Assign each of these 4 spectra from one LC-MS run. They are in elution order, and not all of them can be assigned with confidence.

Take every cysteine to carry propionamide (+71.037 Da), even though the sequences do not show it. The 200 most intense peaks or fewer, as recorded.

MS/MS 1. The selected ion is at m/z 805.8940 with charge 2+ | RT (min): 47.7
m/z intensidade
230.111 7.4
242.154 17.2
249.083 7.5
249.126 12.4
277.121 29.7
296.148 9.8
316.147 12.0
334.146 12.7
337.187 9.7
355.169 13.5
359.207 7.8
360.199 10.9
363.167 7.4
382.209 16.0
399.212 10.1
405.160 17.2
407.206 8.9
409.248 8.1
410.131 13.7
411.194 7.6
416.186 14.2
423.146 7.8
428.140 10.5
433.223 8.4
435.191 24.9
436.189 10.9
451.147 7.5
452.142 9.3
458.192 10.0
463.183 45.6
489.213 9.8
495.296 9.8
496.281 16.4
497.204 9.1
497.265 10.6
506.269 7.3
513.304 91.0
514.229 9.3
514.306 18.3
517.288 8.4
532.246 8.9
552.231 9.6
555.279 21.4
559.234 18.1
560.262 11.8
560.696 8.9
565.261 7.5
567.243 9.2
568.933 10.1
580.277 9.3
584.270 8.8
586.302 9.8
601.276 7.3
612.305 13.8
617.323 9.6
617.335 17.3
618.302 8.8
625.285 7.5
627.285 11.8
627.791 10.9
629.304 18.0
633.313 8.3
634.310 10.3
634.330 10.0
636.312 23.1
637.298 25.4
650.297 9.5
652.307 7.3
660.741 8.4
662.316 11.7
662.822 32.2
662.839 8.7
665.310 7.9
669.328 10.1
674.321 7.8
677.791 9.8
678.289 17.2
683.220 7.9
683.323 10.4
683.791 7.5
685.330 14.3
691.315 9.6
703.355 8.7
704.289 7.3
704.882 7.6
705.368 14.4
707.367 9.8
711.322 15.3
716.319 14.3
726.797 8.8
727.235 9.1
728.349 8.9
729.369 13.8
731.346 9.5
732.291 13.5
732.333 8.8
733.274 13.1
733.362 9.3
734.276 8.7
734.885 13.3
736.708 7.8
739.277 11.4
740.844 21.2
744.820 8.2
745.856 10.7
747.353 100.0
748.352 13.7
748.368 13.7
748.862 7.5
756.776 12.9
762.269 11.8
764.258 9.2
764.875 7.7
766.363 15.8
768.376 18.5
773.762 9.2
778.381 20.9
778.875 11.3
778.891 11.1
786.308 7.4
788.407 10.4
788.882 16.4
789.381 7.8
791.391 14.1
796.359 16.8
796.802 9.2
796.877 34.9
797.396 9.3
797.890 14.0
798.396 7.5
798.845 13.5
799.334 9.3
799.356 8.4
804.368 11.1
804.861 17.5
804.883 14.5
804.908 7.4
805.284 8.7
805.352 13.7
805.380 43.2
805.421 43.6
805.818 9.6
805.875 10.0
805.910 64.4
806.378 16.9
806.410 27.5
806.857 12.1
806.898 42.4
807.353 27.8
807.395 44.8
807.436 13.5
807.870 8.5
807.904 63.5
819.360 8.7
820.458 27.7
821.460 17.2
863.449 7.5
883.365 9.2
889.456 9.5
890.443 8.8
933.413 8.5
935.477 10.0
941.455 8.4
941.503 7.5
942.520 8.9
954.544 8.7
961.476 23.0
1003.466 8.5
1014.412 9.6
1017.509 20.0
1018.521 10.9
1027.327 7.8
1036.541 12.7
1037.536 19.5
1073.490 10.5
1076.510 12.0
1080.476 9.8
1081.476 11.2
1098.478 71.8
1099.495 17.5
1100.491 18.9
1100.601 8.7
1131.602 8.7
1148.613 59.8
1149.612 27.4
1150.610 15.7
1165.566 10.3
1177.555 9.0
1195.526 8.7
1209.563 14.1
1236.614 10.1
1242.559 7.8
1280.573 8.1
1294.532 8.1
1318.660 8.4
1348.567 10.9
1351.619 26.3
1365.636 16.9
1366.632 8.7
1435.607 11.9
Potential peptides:
1. FEGEPATHTQPGVQL (70%)
Fragment annotation: 249.126 -> a2; 277.121 -> b2; 334.146 -> b3; 382.209 -> int(QPGV); 407.206 -> int(PATH); 435.191 -> b8^2; 463.183 -> b4; 496.281 -> y5-NH3; 513.304 -> y5; 514.306 -> y5 13C; 636.312 -> int(PATHTQ); 731.346 -> b14-H2O^2; 732.333 -> b7; 796.877 -> p-H2O^2; 797.396 -> p-NH3^2; 797.890 -> p-NH3^2 13C; 798.396 -> p-NH3^2 13C2; 1080.476 -> b10-H2O; 1081.476 -> b10-NH3; 1098.478 -> b10; 1131.602 -> y11-NH3; 1148.613 -> y11; 1149.612 -> y11 13C; 1150.610 -> y11 13C2; 1195.526 -> b11; 1351.619 -> b13

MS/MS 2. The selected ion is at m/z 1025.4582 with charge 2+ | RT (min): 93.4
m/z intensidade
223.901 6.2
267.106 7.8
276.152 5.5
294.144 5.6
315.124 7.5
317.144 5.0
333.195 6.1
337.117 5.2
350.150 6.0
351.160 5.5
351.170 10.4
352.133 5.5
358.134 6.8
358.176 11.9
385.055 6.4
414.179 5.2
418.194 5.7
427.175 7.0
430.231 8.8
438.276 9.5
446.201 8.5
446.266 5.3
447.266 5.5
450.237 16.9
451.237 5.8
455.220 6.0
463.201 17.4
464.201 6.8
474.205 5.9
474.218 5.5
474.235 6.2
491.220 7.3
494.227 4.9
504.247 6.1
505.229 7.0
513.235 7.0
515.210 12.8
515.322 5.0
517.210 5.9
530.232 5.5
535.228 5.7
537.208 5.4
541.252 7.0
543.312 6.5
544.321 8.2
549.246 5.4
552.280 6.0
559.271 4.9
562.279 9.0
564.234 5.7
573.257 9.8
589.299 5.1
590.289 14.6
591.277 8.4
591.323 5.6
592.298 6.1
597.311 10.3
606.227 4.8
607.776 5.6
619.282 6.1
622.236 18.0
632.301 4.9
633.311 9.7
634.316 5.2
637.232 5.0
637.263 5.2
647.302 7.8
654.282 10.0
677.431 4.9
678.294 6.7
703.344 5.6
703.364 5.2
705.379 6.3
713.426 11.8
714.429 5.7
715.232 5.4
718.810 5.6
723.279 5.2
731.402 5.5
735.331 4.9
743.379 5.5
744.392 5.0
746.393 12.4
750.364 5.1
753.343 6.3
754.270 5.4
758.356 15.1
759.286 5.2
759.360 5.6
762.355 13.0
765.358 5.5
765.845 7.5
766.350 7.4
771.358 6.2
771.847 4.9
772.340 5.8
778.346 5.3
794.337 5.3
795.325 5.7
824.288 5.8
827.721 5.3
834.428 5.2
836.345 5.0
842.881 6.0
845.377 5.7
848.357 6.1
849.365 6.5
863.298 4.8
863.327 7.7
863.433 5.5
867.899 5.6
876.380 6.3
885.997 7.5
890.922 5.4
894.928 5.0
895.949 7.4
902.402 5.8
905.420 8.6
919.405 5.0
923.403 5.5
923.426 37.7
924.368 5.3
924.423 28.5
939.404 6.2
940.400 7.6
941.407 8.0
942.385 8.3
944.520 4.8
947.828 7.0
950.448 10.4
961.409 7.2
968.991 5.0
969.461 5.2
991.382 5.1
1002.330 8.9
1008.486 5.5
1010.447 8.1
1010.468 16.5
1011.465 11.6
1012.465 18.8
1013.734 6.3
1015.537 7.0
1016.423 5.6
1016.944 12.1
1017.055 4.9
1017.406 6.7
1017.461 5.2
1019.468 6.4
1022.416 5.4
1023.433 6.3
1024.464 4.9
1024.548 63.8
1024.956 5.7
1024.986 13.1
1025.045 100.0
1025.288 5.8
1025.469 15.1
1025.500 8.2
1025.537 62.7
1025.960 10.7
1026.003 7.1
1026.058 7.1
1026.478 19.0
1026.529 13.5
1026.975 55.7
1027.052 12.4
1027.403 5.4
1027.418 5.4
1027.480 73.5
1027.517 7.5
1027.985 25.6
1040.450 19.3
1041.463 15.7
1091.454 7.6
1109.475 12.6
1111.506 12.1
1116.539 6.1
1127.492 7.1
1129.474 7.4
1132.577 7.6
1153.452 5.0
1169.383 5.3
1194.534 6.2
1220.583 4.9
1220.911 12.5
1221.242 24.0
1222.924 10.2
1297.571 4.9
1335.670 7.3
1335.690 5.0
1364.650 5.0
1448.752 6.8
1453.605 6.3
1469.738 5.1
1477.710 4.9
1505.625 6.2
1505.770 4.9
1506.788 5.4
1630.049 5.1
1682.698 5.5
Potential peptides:
1. FVVEDYDATSPNDFVGQF (99%)
Precursor mass error: +0.7 ppm
Matched intensity: 15%
Fragment annotation: 294.144 -> y2; 351.170 -> y3; 450.237 -> y4; 451.237 -> y4 13C; 590.289 -> b5; 597.311 -> y5; 735.331 -> b6-H2O; 753.343 -> b6; 905.420 -> y8-H2O; 923.426 -> y8; 924.423 -> y8 13C; 939.404 -> b8; 1010.468 -> y9; 1011.465 -> y9 13C; 1012.465 -> a9; 1016.944 -> p-NH3^2; 1040.450 -> b9; 1109.475 -> b10-H2O; 1111.506 -> y10; 1127.492 -> b10; 1297.571 -> y12; 1453.605 -> b13; 1682.698 -> b15-NH3

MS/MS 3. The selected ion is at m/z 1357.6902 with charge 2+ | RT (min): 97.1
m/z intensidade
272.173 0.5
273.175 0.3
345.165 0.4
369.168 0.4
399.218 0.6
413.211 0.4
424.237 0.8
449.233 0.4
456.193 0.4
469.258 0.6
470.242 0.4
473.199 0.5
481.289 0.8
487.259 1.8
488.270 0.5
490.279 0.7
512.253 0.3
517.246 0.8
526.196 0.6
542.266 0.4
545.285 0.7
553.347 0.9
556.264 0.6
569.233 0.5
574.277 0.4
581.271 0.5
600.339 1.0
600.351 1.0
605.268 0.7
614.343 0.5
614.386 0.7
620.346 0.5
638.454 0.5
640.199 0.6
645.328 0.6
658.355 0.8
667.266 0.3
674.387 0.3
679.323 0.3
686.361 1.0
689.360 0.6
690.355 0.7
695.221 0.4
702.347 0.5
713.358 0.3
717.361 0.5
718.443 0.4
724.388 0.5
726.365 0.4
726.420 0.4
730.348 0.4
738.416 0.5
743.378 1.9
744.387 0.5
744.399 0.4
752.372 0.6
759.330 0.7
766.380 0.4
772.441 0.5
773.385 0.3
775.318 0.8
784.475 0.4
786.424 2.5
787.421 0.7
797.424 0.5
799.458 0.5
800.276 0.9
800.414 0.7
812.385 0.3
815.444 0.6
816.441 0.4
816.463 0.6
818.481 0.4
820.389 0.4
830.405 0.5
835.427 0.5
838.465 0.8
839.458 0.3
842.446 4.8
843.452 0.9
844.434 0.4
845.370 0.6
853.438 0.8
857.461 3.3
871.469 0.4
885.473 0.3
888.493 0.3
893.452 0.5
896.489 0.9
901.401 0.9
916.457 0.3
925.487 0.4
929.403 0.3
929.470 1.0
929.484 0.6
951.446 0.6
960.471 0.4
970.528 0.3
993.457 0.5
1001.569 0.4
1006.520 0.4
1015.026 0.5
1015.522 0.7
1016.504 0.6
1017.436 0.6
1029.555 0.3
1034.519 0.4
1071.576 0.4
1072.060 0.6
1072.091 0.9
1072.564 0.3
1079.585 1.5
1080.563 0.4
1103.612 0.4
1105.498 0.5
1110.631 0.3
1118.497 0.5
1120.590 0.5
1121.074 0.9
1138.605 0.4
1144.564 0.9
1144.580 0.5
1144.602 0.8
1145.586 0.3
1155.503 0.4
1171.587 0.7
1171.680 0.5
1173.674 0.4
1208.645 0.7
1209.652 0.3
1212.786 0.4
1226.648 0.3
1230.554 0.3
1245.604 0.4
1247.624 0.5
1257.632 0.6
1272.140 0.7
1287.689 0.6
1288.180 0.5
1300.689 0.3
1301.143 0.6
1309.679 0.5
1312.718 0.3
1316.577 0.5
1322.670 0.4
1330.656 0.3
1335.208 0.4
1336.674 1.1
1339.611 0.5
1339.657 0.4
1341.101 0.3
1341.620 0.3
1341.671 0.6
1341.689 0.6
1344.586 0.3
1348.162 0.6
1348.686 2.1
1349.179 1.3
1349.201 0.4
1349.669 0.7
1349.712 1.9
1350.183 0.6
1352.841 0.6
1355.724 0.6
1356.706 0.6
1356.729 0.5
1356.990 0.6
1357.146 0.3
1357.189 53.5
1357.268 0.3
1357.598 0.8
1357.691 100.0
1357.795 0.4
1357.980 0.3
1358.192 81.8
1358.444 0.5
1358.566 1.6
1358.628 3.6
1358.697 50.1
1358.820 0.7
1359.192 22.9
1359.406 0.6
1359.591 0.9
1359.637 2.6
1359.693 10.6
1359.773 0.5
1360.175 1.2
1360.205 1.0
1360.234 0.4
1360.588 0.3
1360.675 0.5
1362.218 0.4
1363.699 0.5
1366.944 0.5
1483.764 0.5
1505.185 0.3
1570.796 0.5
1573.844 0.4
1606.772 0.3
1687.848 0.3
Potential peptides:
1. LGCEVLGVSVDSQFTHLAWINTPR as its M+1 isotope (40%)
2. LGCEVLGVSVDSQ[Deamidated]FTHLAWINTPR (10%)
Fragment annotation for the leading candidate: 272.173 -> y2; 345.165 -> b3; 456.193 -> b4-H2O; 469.258 -> y4-H2O; 470.242 -> y4-NH3; 487.259 -> y4; 600.351 -> y5; 658.355 -> a6; 686.361 -> b6; 743.378 -> b7; 744.387 -> b7 13C; 786.424 -> y6; 787.421 -> y6 13C; 839.458 -> y7-H2O; 842.446 -> b8; 843.452 -> b8 13C; 857.461 -> y7; 929.470 -> b9; 970.528 -> y8; 1120.590 -> y20^2; 1208.645 -> y10; 1209.652 -> y10 13C; 1272.140 -> y22^2; 1341.620 -> b13-NH3; 1348.162 -> p-H2O^2; 1348.686 -> p-NH3^2; 1349.179 -> p-NH3^2 13C; 1355.724 -> y11; 1356.729 -> y11 13C; 1357.189 -> p^2; 1357.691 -> p^2 13C; 1358.192 -> p^2 13C2; 1483.764 -> y12; 1570.796 -> y13; 1606.772 -> b15

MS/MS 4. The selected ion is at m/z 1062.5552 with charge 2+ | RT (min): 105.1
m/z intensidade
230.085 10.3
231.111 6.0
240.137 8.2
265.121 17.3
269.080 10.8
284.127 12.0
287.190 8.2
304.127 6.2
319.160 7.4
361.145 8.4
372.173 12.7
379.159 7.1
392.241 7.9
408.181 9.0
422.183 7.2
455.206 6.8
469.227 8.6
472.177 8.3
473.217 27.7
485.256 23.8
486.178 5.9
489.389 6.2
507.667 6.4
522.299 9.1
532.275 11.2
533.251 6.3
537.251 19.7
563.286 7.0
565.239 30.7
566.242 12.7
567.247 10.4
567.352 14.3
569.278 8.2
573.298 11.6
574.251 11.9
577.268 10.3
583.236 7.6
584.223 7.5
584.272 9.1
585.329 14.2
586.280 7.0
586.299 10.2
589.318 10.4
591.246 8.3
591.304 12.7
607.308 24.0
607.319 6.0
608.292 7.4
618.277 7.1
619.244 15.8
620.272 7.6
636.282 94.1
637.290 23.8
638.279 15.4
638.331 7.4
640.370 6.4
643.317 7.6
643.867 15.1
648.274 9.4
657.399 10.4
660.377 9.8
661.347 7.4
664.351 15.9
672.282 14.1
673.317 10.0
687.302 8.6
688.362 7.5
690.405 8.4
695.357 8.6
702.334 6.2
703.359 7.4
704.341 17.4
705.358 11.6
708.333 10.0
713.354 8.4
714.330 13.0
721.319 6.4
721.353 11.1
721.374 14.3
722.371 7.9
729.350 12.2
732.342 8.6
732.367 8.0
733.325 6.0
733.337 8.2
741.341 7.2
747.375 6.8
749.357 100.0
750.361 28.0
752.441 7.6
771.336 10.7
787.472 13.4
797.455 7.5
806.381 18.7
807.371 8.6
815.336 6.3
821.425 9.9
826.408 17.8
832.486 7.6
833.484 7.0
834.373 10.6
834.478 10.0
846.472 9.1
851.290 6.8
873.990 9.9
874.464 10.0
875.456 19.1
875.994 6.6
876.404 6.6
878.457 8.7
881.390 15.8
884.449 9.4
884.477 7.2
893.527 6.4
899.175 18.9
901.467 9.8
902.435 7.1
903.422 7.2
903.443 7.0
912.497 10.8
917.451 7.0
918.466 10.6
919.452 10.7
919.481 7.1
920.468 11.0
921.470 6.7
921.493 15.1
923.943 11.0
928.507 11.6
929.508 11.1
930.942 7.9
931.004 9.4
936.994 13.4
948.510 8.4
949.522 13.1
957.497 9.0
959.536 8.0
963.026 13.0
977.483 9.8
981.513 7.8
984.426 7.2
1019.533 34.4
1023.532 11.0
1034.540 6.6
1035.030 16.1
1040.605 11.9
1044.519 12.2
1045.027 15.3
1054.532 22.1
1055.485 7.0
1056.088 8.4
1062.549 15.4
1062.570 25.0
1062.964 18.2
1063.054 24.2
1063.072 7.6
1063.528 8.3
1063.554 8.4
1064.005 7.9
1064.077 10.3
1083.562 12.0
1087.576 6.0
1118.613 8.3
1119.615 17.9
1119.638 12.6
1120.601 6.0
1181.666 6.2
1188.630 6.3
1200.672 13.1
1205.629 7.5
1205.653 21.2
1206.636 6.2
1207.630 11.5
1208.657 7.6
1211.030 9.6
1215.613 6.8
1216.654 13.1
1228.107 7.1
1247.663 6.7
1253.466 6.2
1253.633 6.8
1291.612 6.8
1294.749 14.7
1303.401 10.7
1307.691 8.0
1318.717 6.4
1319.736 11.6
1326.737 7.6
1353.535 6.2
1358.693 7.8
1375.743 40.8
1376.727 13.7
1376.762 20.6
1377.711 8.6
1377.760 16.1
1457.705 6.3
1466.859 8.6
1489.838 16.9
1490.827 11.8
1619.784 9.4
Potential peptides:
1. YTNWAIGLSVADLIESMLK (80%)
Fragment annotation: 265.121 -> b2; 361.145 -> b3-H2O; 379.159 -> b3; 565.239 -> b4; 566.242 -> b4 13C; 607.308 -> y5; 618.277 -> b5-H2O; 619.244 -> b5-NH3; 636.282 -> b5; 637.290 -> b5 13C; 703.359 -> y6-NH3; 732.342 -> b6-NH3; 749.357 -> b6; 750.361 -> b6 13C; 806.381 -> b7; 901.467 -> b8-H2O; 902.435 -> b8-NH3; 903.443 -> b8-NH3 13C; 919.452 -> b8; 921.493 -> y17-H2O^2; 948.510 -> y8; 1019.533 -> y9; 1062.549 -> p^2; 1063.054 -> p^2 13C; 1063.554 -> p^2 13C2; 1118.613 -> y10; 1188.630 -> y11-NH3; 1205.653 -> y11; 1291.612 -> b12; 1318.717 -> y12; 1358.693 -> y13-NH3; 1375.743 -> y13

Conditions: Species sampled: Homo sapiens. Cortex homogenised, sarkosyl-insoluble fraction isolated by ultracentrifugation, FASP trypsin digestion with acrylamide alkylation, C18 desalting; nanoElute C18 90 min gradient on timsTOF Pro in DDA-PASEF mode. Sample details: material: cerebral cortex; clinical group: chronic traumatic encephalopathy; extract: sarkosyl-insoluble fraction. Peptides were generated by digestion with trypsin. Tandem mass spectra were obtained on timsTOF Pro.